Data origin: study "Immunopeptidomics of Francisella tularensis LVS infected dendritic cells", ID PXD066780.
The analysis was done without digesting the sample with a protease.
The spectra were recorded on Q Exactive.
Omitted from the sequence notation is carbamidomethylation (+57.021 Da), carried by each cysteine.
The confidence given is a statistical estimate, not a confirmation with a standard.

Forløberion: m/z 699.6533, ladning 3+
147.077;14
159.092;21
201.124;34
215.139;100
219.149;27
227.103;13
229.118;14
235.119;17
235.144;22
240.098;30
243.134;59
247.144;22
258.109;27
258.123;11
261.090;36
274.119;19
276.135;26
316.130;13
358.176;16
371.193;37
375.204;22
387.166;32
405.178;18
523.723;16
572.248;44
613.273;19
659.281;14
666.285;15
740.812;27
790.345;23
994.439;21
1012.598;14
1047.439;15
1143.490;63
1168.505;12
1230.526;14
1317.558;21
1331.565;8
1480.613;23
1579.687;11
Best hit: IEQFVYSSPHDNKSWEM
Assignment confidence: very high, 99%
Modified residues: none
Elemental formula: C94H133N23O30S
Calculated mass: 2095.9309 Da
Matched intensity: 77%
Backbone bonds with an ion: 8 of 16
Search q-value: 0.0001
Observed mass: 2095.938 Da
Explained peaks: 159.092 imm W, 215.139 a2, 219.149 FV-28 internal, 235.119 PH internal, 240.098 EQ-18 internal, 243.134 b2, 247.144 FV internal, 258.109 EQ internal, 261.090 y2-18, 274.119 SW internal, 276.135 QF internal, 316.130 WE internal, 371.193 b3, 375.204 QFV internal, 387.166 EQF-18 internal, 405.178 EQF internal, 523.723 y8^2+, 572.248 y9^2+, 659.281 y11^2+, 740.812 y12^2+, 790.345 y13^2+, 1143.490 y9, 1230.526 y10, 1317.558 y11, 1480.613 y12, 1579.687 y13